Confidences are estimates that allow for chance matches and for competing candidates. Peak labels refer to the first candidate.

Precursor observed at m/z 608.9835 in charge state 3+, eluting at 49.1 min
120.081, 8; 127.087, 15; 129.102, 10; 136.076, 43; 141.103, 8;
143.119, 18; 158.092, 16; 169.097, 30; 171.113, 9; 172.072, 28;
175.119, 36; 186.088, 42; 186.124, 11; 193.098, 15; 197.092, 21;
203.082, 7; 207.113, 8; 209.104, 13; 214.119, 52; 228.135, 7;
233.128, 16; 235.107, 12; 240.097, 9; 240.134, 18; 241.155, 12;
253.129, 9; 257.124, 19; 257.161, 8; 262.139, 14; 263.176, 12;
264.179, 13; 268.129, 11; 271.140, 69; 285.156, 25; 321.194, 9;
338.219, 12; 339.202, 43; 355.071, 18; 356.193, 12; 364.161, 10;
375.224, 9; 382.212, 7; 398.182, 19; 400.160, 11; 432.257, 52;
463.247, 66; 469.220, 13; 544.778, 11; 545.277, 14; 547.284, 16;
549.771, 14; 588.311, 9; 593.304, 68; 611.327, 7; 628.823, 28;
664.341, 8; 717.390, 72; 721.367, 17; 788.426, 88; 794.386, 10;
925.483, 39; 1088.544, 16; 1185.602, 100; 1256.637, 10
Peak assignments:
y1 +R 175.119
y4 +SAV 432.257
y5 +D 547.284
y7 +GL 717.390
y8 +A 788.426
y9 +H 925.483
y9 2+ 463.247
y10 +Y 1088.544
y10 2+ 544.778
y11 +P 1185.602
y11 2+ 593.304
y12 +A 1256.637
y12 2+ 628.823
y13 2+ +A 664.341
y14 2+ +N 721.367
b2 +VN 214.119
b3 +G 271.140
y1-NH3 158.092
y2-NH3 257.161
b2-NH3 197.092
b3-H2O 253.129
a2 186.124
int. AP-CO 141.103
int. GI-CO 143.119
int. AP 169.097
int. GI 171.113
int. NG 172.072
int. NA 186.088
int. HA 209.104
int. IN 228.135
int. AAP 240.134
int. NAA 257.124
int. NGI 285.156
int. GINA 356.193
int. PYH 398.182
int. APYH 469.220
imm Y 136.076
y10 2+ iso1 545.277
ID: VNGINAAPYHAGLDSAVR (0.99)
Mods: none
Molecular formula: C79H125N25O25
Calculated mass: 1823.9278 Da
Precursor error: +0.5 ppm
Cleavages seen: 13 of 17
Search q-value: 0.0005
Protein: DNA helicase RecQ (GCM10007049_38190, A0A918QCK0)
Position in protein: 253-270
Protein's organism: Echinicola pacifica
Residues whose order the peaks leave open: V1-N2, G12-L13, S15-V17

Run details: Enzymatic digestion was performed using trypsin.